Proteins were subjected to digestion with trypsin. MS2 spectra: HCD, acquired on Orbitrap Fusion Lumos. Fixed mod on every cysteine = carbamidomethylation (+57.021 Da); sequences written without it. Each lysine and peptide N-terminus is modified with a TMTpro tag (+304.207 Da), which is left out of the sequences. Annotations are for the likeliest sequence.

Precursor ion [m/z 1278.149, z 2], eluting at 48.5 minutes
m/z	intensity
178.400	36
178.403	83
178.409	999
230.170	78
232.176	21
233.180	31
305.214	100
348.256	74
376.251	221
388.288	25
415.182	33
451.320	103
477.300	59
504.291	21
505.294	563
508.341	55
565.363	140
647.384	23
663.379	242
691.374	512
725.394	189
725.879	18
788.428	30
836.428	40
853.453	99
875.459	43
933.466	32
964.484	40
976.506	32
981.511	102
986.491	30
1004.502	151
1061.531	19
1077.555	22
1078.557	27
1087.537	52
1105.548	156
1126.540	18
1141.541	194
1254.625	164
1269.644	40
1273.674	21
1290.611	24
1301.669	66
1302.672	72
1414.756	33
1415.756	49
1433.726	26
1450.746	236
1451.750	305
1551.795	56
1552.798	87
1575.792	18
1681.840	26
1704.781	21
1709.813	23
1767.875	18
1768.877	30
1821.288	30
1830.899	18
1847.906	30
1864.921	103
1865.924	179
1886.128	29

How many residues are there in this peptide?
Length: 17 residues.

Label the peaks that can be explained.
451.320 = y1; 508.341 = y2; 565.363 = y3; 725.394 = y4; 853.453 = y5; 981.511 = y6; 1141.541 = y7; 1254.625 = y8; 1450.746 = y10; 725.879 = y10++; 1551.795 = y11; 1767.875 = y13; 1864.921 = y14; 376.251 = b1; 505.294 = b2; 691.374 = b3; 788.428 = b4; 875.459 = b5; 1004.502 = b6; 1105.548 = b7; 1301.669 = b9; 1414.756 = b10; 1830.899 = b13; 836.428 = y5-NH3; 964.484 = y6-NH3; 1433.726 = y10-NH3; 1847.906 = y14-NH3; 986.491 = b6-H2O; 1087.537 = b7-H2O; 348.256 = a1; 477.300 = a2; 663.379 = a3; 976.506 = a6; 1077.555 = a7; 1273.674 = a9; 1269.644 = precursor-NH3++; 415.182 = int(PSET); 305.214 = tag ion; 1078.557 = a7 isotope; 1302.672 = b9 isotope; 1415.756 = b10 isotope; 1451.750 = y10 isotope; 1552.798 = y11 isotope; 1768.877 = y13 isotope; 1865.924 = y14 isotope

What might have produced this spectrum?
1. AEWPSETPVLCQQCGGK	99%